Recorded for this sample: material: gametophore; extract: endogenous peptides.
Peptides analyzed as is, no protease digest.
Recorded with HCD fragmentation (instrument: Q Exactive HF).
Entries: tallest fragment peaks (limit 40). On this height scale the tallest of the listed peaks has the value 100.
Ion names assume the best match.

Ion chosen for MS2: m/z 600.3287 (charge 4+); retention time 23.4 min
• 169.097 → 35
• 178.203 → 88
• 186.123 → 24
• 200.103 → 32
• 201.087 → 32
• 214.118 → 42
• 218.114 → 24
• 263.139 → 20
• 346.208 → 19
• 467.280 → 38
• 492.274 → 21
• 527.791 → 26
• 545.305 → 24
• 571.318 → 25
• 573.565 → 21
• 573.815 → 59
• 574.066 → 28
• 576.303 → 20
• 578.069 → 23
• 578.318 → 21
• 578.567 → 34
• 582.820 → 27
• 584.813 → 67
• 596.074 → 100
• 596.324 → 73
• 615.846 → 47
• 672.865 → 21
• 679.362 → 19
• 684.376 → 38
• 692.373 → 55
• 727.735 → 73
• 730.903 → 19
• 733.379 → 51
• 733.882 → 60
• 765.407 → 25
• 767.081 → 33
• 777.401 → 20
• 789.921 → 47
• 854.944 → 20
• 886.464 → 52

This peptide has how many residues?
Number of residues: 22.

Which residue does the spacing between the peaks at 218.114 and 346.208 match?
The residue matching the gap of 128.094 is lysine (K), residue mass 128.095.

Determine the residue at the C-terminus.
A = alanine.

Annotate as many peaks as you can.
218.114 y2 | 346.208 y3 | 545.305 y5 | 692.373 y6 | 467.280 y8^2+ | 615.846 y11^2+ | 672.865 y12^2+ | 765.407 y14^2+ | 767.081 y21^3+ | 214.118 b2 | 684.376 b6 | 492.274 b9^2+ | 527.791 b10^2+ | 584.813 b11^2+ | 733.379 b14^2+ | 789.921 b15^2+ | 727.735 b20^3+ | 200.103 y2-H2O | 201.087 y2-NH3 | 576.303 b11-NH3^2+ | 186.123 a2 | 596.074 p-NH3^4+ | 169.097 PA internal | 596.324 p-NH3^4+ isotope | 733.882 b14^2+ isotope

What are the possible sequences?
1) VNNRSIGKNANPAELKFAQKQA (confident)

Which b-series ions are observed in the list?
b2, b6, b9, b10, b11, b14, b15 and b20.

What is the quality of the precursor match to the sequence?
The calculated value is m/z 600.3292, and the resulting error is -0.8 ppm.

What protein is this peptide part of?
Photosystem I reaction center subunit II, chloroplastic (LOC112280092, A0A2K1KTI1), residues 193 to 214 (other genes whose proteins hold it: 1).